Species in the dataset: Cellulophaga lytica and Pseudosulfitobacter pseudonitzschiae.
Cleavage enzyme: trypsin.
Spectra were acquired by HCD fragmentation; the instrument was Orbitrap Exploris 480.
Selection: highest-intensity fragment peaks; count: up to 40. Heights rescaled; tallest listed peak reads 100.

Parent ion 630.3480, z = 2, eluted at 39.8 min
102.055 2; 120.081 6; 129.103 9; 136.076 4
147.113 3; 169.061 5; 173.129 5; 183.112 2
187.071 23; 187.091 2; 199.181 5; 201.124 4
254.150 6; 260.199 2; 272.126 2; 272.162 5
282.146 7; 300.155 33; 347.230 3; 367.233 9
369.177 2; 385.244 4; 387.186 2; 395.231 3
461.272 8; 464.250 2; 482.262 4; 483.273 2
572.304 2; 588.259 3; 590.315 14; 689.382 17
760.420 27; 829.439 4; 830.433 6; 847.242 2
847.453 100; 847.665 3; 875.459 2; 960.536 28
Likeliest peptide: EGLISAVENSLK
Confidence: 99%
Other contenders: none in contention
Modified residues: none | Elemental formula: C54H94N14O20 | Calculated monoisotopic mass: 1258.6769 Da | Mass error: +3.6 ppm | Protein: Protein tas (Celly_1056, F0RET0) | Residues: 108-119 | Taxon: Cellulophaga lytica | Measured neutral mass: 1258.681 Da | Stretches of unproven order: E1-G2
Labelled peaks:
mz,ion
847.453,y8
300.155,b3
960.536,y9
760.420,y7
187.071,b2
689.382,y6
590.315,y5
129.103,y1-H2O
461.272,y4
282.146,b3-H2O
830.433,y8-NH3
169.061,b2-H2O
173.129,internal-IS-CO
272.162,a3
201.124,internal-IS
829.439,y8-H2O
482.262,b5-H2O
385.244,internal-LISA
147.113,y1
347.230,y3
395.231,b4-H2O
572.304,y5-H2O
183.112,internal-IS-H2O
102.055,a1
387.186,internal-SAVE
260.199,y2